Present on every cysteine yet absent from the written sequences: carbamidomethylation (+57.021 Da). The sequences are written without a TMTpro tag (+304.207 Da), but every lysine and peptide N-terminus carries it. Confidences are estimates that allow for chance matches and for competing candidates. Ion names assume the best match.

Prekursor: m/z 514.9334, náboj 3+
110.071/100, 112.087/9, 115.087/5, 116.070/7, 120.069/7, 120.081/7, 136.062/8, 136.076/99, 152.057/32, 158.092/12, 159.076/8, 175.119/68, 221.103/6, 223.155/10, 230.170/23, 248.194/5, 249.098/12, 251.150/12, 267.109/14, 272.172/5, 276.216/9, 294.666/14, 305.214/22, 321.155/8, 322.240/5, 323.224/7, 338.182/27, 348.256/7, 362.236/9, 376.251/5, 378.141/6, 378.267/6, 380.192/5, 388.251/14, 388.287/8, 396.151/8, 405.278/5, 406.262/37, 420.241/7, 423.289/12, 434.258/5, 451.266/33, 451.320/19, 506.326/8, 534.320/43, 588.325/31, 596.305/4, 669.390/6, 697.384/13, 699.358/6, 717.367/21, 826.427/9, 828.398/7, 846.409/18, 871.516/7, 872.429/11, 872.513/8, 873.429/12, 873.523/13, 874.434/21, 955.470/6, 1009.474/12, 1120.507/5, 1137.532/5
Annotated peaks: {"175.119": "y1", "338.182": "y2", "451.266": "y3", "588.325": "y4", "294.666": "y4 2+", "717.367": "y5", "846.409": "y6", "1009.474": "y7", "1137.532": "y8", "406.262": "b1", "534.320": "b2", "697.384": "b3", "826.427": "b4", "955.470": "b5", "158.092": "y1-NH3", "321.155": "y2-NH3", "699.358": "y5-H2O", "828.398": "y6-H2O", "1120.507": "y8-NH3", "378.267": "a1", "506.326": "a2", "669.390": "a3", "223.155": "HI-CO internal", "249.098": "EH-H2O internal", "251.150": "HI internal", "267.109": "EH internal", "378.141": "EEH-H2O internal", "380.192": "EHI internal", "396.151": "EEH internal", "110.071": "H immonium", "112.087": "R-NH3 immonium", "136.076": "Y immonium", "305.214": "cleaved tag"}
Proposed peptide: TQYEEHIYR (confidence 99%)
PTMs: only the fixed ones; Chemical formula: C63[13C]7H104N16[15N]2O21; Precursor error: -1.0 ppm; Cleavages seen: 8 of 8; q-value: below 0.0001; Protein: Paired amphipathic helix protein Sin3a (SIN3A, Q96ST3); Protein positions: 603-611; Precursor neutral mass: 1541.778 Da; Stretches of unproven order: none

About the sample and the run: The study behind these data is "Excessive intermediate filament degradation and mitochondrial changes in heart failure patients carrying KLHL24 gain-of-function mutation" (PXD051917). Species: Homo sapiens. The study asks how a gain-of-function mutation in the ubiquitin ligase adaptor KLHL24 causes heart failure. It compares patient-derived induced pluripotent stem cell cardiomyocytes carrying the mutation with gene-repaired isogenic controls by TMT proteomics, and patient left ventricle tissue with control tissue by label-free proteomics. The protease here was trypsin. How were the spectra acquired? On Orbitrap Exploris 480, using HCD.